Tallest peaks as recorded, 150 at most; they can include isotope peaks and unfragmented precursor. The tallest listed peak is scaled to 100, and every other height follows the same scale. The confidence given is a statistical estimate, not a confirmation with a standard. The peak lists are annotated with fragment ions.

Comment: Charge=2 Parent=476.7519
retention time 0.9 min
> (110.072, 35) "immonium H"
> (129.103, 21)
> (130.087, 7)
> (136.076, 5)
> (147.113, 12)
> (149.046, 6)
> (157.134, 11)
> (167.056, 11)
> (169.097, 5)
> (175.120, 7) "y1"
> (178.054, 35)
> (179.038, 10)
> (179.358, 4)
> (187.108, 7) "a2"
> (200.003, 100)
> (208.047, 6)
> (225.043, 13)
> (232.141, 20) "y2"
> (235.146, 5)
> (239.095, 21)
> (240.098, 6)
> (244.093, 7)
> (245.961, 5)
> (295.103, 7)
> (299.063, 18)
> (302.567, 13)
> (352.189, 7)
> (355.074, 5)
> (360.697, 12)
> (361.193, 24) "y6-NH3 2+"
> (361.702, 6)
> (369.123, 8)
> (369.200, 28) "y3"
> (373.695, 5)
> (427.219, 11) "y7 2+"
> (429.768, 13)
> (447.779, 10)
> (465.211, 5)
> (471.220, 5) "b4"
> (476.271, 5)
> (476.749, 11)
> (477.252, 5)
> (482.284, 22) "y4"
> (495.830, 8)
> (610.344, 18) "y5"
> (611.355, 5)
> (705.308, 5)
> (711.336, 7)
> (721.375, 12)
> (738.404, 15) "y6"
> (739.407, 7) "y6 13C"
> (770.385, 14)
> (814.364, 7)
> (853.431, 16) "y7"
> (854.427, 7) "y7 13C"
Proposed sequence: VDQQLHGR, 99%
Precursor error: +0.7 ppm | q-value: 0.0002 | Protein match: Melanization-related protein (160 kDa MRP, Q9NDN7) | Location: 1427-1434 | Organism: Tenebrio molitor | Residues whose order the peaks leave open: none

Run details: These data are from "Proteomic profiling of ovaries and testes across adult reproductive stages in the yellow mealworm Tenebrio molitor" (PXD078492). Sample source (organism): Tenebrio molitor. Conditions of this sample: material: ovary; time: 1 days post-eclosion. The protease here was trypsin. Fragmentation by HCD; spectra measured on Q Exactive HF.